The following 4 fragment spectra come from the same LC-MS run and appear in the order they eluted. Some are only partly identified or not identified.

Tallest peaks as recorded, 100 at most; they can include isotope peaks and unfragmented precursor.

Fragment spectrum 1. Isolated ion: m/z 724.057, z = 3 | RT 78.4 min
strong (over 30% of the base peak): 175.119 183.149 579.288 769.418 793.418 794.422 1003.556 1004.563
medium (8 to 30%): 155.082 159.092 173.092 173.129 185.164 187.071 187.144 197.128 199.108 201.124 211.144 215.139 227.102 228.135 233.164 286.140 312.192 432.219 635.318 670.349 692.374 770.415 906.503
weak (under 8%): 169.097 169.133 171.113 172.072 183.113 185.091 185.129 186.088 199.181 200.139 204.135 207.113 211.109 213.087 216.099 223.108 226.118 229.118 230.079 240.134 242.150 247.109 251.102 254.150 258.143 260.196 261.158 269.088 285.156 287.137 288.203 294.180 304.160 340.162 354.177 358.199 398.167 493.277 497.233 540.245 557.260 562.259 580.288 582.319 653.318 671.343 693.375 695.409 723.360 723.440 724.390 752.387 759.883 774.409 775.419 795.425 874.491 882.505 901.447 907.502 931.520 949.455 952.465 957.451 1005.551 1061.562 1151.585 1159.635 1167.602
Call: (cam)-AENGKLVINGNPITIFQER (possible, 60%); alternatively AENGK(cam)LVINGNPITIFQER (unlikely, 10%); alternatively another sequence or form (unlikely, 30%)
Too few site-determining ions to place the modification firmly.
Neutral mass: 2169.149 Da
Annotated peaks (top candidate): y1 (175.119), y2 (304.160), y3 (432.219), y4 (579.288), y5 (692.374), y6 (793.418), y7 (906.503), y8 (1003.556), b6 (670.349), b7 (769.418), b8 (882.505), b11 (1167.602), y2-17 (287.137), y4-17 (562.259), y8-18(2+) (493.277), b5-17 (540.245), b6-17 (653.318), b7-17 (752.387), NG internal (172.072), PI-28 internal (183.149), IT-28 internal (187.144), IT-18 internal (197.128), IN-28 internal (200.139), PI internal (211.144), IT internal (215.139), IN internal (228.135), IF-28 internal (233.164), IF internal (261.158), ING internal (285.156), PIT-18 internal (294.180), PIT internal (312.192), y4 13C (580.288), y5 13C (693.375), b7 13C (770.415), y6 13C (794.422), y6 13C2 (795.425), y7 13C (907.502), y8 13C (1004.563)

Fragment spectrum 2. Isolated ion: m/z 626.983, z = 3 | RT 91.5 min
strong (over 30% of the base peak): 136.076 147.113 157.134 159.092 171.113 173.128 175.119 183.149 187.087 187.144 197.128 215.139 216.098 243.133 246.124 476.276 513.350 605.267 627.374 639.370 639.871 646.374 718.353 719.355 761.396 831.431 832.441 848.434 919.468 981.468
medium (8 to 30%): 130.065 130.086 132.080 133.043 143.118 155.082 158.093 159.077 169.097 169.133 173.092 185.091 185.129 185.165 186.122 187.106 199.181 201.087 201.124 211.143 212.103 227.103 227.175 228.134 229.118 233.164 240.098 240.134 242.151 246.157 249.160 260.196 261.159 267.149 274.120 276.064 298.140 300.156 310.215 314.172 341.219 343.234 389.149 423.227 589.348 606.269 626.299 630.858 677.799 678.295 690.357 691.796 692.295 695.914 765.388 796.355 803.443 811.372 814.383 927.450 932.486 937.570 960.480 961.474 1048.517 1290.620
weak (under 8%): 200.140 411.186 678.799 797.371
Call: (cam)-RFDEILEASDGIMVAR (possible, 60%); alternatively another sequence or form (possible, 40%)
Neutral mass: 1877.927 Da
Annotated peaks: y1 (175.119), y2 (246.157), y5 (589.348), y6 (646.374), y7 (761.396), y8 (848.434), y9 (919.468), y10 (1048.517), b4 (605.267), b5 (718.353), b6 (831.431), b7 (960.480), b11 (1290.620), y1-17 (158.093), a5 (690.357), a6 (803.443), a7 (932.486), LEA internal (314.172), b4 13C (606.269), b5 13C (719.355), b6 13C (832.441)

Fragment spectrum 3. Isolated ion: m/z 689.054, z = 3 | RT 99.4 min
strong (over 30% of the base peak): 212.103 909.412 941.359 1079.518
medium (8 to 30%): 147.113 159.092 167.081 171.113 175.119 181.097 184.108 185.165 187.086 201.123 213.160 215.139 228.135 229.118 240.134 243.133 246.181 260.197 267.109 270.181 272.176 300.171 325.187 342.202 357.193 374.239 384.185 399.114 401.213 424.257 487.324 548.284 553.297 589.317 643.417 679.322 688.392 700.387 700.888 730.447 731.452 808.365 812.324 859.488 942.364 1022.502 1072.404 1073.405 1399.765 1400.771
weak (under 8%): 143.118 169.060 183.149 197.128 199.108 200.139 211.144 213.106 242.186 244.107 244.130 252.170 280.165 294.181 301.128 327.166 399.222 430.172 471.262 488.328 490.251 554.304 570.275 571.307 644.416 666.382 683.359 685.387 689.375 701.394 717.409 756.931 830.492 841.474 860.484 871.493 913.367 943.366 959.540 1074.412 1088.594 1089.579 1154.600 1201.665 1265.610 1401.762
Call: (cam)-PGIVELPTLEELKVDEVK (likely, 70%); alternatively another sequence or form (unlikely, 30%)
Neutral mass: 2064.140 Da
Annotated peaks: y1 (147.113), y2 (246.181), y4 (490.251), y5 (589.317), y6 (717.409), y7 (830.492), y8 (959.540), y10 (1201.665), y12 (1399.765), y12(2+) (700.387), y13(2+) (756.931), b2 (212.103), b3 (325.187), b4 (424.257), b5 (553.297), b6 (666.382), y5-18 (571.307), a2 (184.108), GIV internal (270.181), IVE internal (342.202), GIVE internal (399.222), PTLEE internal (570.275), PTLEEL internal (683.359), b2 13C (213.106), b5 13C (554.304), y12(2+) 13C (700.888), y12(2+) 13C2 (701.394), y12 13C (1400.771)

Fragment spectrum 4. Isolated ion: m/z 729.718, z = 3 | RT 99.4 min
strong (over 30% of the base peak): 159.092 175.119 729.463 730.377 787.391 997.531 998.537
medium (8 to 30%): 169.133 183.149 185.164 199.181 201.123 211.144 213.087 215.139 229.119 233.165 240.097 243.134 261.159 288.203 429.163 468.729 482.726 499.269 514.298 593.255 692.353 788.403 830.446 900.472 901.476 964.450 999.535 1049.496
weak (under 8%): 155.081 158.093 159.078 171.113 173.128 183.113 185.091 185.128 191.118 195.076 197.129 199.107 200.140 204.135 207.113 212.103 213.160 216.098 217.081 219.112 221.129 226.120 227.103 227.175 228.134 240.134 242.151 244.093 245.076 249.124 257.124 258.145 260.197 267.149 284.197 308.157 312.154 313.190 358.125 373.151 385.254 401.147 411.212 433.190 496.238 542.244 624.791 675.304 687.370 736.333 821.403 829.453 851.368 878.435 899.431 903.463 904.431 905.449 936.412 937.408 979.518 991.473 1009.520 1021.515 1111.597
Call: M(ox)KD(-h2o)SYIEVLLPLGSEPELR (likely, 65%); alternatively M(ox)KDS(-h2o)YIEVLLPLGSEPELR (unlikely, 20%); alternatively another sequence or form (unlikely, 15%)
Too few site-determining ions to place the modification firmly.
Neutral mass: 2186.132 Da
Annotated peaks (top candidate): y1 (175.119), y2 (288.203), y4 (514.298), y7 (787.391), y8 (900.472), y9 (997.531), y9(2+) (499.269), b3 (373.151), b6 (736.333), b7(2+) (433.190), b8 (964.450), b8(2+) (482.726), y1-17 (158.093), y9-18 (979.518), LGS-18 internal (240.134), LGS internal (258.145), y9 13C (998.537), y9 13C2 (999.535)

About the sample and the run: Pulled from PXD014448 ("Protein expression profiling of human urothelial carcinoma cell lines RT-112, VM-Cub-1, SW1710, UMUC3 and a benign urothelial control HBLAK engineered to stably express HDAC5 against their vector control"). In terms of species, the sample is from Homo sapiens. Sample conditions: strain: VM-CUB-1; material: cultured cells; genotype: HDAC5 overexpression (lentiviral); health: urothelial carcinoma; medium: DMEM GlutaMAX with 10% fetal calf serum. The enzyme used for digestion was trypsin. These are HCD spectra acquired on Q Exactive.